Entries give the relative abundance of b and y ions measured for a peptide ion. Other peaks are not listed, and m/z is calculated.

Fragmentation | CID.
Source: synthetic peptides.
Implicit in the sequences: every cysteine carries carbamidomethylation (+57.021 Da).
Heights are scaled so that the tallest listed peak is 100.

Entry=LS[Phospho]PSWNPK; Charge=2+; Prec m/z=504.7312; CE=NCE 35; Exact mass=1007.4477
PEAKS
244.166 = 10 <y2>;
281.090 = 46 <b2>;
316.164 = 1 <y5^2+>;
358.208 = 16 <y3>;
364.690 = 22 <y6^2+>;
448.189 = 14 <y7^2+>;
465.174 = 3 <b4>;
544.288 = 5 <y4>;
631.320 = 5 <y5>;
651.254 = 2 <b5>;
728.373 = 100 <y6>;
765.297 = 5 <b6>;
862.349 = 1 <b7>;
895.371 = 3 <y7>

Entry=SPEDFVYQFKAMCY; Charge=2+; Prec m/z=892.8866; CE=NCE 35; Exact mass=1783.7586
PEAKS
314.135 = 4 <b3>;
342.112 = 43 <y2>;
429.162 = 12 <b4>;
473.152 = 10 <y3>;
474.209 = 6 <y7^2+>;
544.189 = 6 <y4>;
576.230 = 17 <b5>;
621.295 = 1 <b10^2+>;
656.814 = 24 <b11^2+>;
672.284 = 51 <y5>;
675.298 = 47 <b6>;
722.334 = 5 <b12^2+>;
736.323 = 3 <y11^2+>;
800.844 = 2 <y12^2+>;
802.350 = 41 <b13^2+>;
819.353 = 52 <y6>;
838.362 = 20 <b7>;
849.371 = 7 <y13^2+>;
947.411 = 32 <y7>;
966.420 = 28 <b8>;
1110.475 = 100 <y8>;
1113.489 = 35 <b9>;
1209.543 = 30 <y9>;
1241.584 = 15 <b10>;
1312.621 = 24 <b11>;
1356.612 = 14 <y10>;
1443.661 = 64 <b12>;
1471.638 = 7 <y11>;
1600.681 = 2 <y12>

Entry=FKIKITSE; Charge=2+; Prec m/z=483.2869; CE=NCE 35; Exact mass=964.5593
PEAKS
148.060 = 3 <y1>;
235.092 = 11 <y2>;
259.178 = 2 <b4^2+>;
276.171 = 30 <b2>;
336.140 = 4 <y3>;
366.244 = 1 <b6^2+>;
389.255 = 13 <b3>;
409.760 = 21 <b7^2+>;
449.224 = 5 <y4>;
517.350 = 5 <b4>;
577.319 = 24 <y5>;
630.434 = 6 <b5>;
690.403 = 100 <y6>;
731.481 = 9 <b6>;
818.498 = 8 <y7>

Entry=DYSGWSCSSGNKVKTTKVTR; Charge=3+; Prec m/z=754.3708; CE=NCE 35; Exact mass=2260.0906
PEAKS
279.098 = 4 <b2>;
366.130 = 2 <b3>;
375.235 = 2 <y3>;
417.264 = 2 <y7^2+>;
423.151 = 2 <b4>;
466.798 = 2 <y8^2+>;
503.330 = 2 <y4>;
530.846 = 1 <y9^2+>;
587.867 = 1 <y10^2+>;
604.378 = 4 <y5>;
609.230 = 4 <b5>;
616.378 = 5 <y11^2+>;
659.894 = 8 <y12^2+>;
665.262 = 2 <b12^2+>;
696.262 = 5 <b6>;
703.410 = 16 <y13^2+>;
705.425 = 13 <y6>;
783.425 = 24 <y14^2+>;
826.941 = 100 <y15^2+>;
829.367 = 1 <b15^2+>;
833.520 = 7 <y7>;
919.981 = 27 <y16^2+>;
932.589 = 3 <y8>;
948.491 = 47 <y17^2+>;
992.007 = 68 <y18^2+>;
993.473 = 12 <b18^2+>;
1043.997 = 4 <b19^2+>;
1428.585 = 2 <b13>

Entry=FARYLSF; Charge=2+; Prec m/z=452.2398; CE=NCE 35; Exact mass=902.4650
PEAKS
166.086 = 62 <y1>;
219.113 = 7 <b2>;
253.118 = 65 <y2>;
326.184 = 2 <b5^2+>;
366.202 = 3 <y3>;
369.700 = 17 <b6^2+>;
375.214 = 9 <b3>;
378.706 = 5 <y6^2+>;
529.266 = 5 <y4>;
538.277 = 40 <b4>;
651.361 = 98 <b5>;
685.367 = 24 <y5>;
738.393 = 100 <b6>;
756.404 = 9 <y6>

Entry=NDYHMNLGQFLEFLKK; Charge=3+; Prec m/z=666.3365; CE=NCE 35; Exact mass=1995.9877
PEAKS
230.077 = 6 <b2>;
275.208 = 5 <y2>;
388.292 = 5 <y3>;
389.247 = 9 <y6^2+>;
393.140 = 11 <b3>;
444.687 = 4 <b7^2+>;
462.781 = 15 <y7^2+>;
473.198 = 6 <b8^2+>;
526.811 = 5 <y8^2+>;
530.199 = 13 <b4>;
535.360 = 31 <y4>;
537.227 = 18 <b9^2+>;
555.321 = 16 <y9^2+>;
610.761 = 13 <b10^2+>;
611.863 = 15 <y10^2+>;
731.825 = 5 <b12^2+>;
734.405 = 57 <y12^2+>;
775.283 = 13 <b6>;
777.487 = 47 <y6>;
802.935 = 100 <y13^2+>;
805.359 = 9 <b13^2+>;
861.901 = 3 <b14^2+>;
884.466 = 63 <y14^2+>;
888.367 = 14 <b7>;
924.555 = 52 <y7>;
925.948 = 32 <b15^2+>;
941.980 = 5 <y15^2+>;
945.388 = 15 <b8>;
1052.614 = 7 <y8>;
1073.447 = 19 <b9>;
1109.635 = 10 <y9>;
1220.515 = 6 <b10>;
1222.719 = 2 <y10>;
1333.599 = 1 <b11>;
1336.762 = 2 <y11>;
1609.710 = 1 <b13>;
1722.794 = 2 <b14>

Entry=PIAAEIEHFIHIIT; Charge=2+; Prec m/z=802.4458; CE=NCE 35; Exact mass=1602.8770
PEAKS
282.181 = 1 <b3>;
346.234 = 3 <y3>;
482.261 = 3 <b5>;
483.293 = 7 <y4>;
505.277 = 1 <y8^2+>;
595.345 = 3 <b6>;
596.377 = 2 <y5>;
629.833 = 79 <b11^2+>;
686.375 = 68 <b12^2+>;
697.377 = 3 <y12^2+>;
724.388 = 3 <b7>;
743.445 = 100 <y6>;
753.919 = 1 <y13^2+>;
861.446 = 5 <b8>;
880.504 = 4 <y7>;
1008.515 = 5 <b9>;
1009.547 = 6 <y8>;
1121.599 = 25 <b10>;
1122.631 = 22 <y9>;
1251.673 = 2 <y10>;
1258.658 = 6 <b11>;
1322.710 = 1 <y11>;
1371.742 = 1 <b12>;
1393.747 = 1 <y12>

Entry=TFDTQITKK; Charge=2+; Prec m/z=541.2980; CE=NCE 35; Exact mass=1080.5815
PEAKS
249.123 = 21 <b2>;
275.208 = 4 <y2>;
359.727 = 6 <y6^2+>;
364.150 = 18 <b3>;
376.255 = 14 <y3>;
417.240 = 31 <y7^2+>;
465.198 = 4 <b4>;
468.245 = 2 <b8^2+>;
489.340 = 13 <y4>;
490.774 = 26 <y8^2+>;
593.257 = 5 <b5>;
617.398 = 8 <y5>;
706.341 = 8 <b6>;
718.446 = 39 <y6>;
807.388 = 4 <b7>;
833.473 = 100 <y7>;
935.483 = 3 <b8>;
980.541 = 2 <y8>

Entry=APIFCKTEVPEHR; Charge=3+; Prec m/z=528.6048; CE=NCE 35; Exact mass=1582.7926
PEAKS
169.097 = 6 <b2>;
175.119 = 8 <y1>;
269.640 = 40 <y4^2+>;
282.181 = 6 <b3>;
312.178 = 28 <y2>;
319.174 = 13 <y5^2+>;
359.191 = 2 <b6^2+>;
383.696 = 2 <y6^2+>;
409.715 = 2 <b7^2+>;
429.250 = 10 <b4>;
434.220 = 6 <y7^2+>;
441.220 = 8 <y3>;
474.236 = 15 <b8^2+>;
498.267 = 5 <y8^2+>;
538.273 = 100 <y4>;
572.297 = 3 <b10^2+>;
578.282 = 22 <y9^2+>;
589.280 = 10 <b5>;
636.818 = 7 <b11^2+>;
637.342 = 15 <y5>;
651.817 = 71 <y10^2+>;
705.348 = 15 <b12^2+>;
708.359 = 52 <y11^2+>;
717.375 = 8 <b6>;
756.885 = 10 <y12^2+>;
766.384 = 6 <y6>;
818.423 = 1 <b7>;
867.432 = 3 <y7>;
947.466 = 9 <b8>;
1046.534 = 13 <b9>

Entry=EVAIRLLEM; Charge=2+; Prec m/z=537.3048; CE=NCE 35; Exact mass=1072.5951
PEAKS
229.118 = 45 <b2>;
279.101 = 45 <y2>;
300.155 = 10 <b3>;
341.716 = 10 <b6^2+>;
387.731 = 10 <y6^2+>;
392.185 = 30 <y3>;
398.258 = 15 <b7^2+>;
413.239 = 5 <b4>;
423.249 = 35 <y7^2+>;
462.779 = 95 <b8^2+>;
472.784 = 35 <y8^2+>;
505.269 = 100 <y4>;
569.341 = 5 <b5>;
661.370 = 20 <y5>;
682.425 = 5 <b6>;
795.509 = 30 <b7>;
845.491 = 20 <y7>;
924.551 = 20 <b8>;
944.560 = 5 <y8>